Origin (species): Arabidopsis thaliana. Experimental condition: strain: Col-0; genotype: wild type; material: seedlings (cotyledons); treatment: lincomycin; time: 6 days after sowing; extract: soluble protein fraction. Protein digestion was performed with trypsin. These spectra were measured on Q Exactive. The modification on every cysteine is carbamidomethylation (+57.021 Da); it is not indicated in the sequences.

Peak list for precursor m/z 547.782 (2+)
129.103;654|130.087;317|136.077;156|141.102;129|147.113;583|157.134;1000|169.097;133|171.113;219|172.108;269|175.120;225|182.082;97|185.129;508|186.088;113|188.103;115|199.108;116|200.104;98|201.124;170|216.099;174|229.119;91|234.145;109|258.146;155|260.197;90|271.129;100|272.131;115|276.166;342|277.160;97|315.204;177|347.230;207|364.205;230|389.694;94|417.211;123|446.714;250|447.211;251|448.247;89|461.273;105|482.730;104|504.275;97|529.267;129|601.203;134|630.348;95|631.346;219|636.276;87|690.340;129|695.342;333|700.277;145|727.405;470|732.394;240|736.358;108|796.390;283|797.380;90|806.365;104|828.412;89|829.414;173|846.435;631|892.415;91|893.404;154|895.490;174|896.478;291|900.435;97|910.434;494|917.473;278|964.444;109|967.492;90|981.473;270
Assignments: 147.113 [y(1)], 260.197 [y(2)], 347.230 [y(3)], 461.273 [y(4)], 695.342 [y(6)], 796.390 [y(7)], 910.434 [y(8)], 981.473 [y(9)], 185.129 [b(2)], 129.103 [y(1)-H2O], 130.087 [y(1)-NH3], 631.346 [y(6)-CH4SO], 732.394 [y(7)-CH4SO], 389.694 [y(7)-H2O²⁺], 846.435 [y(8)-CH4SO], 892.415 [y(8)-H2O], 893.404 [y(8)-NH3], 446.714 [y(8)-H2O²⁺], 447.211 [y(8)-NH3²⁺], 917.473 [y(9)-CH4SO], 964.444 [y(9)-NH3], 482.730 [y(9)-NH3²⁺], 157.134 [a(2)]
Likeliest peptide: LANTM(+15.99)SNSLK (prob. 99%)
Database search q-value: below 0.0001 | Stretches of unproven order: M5-S6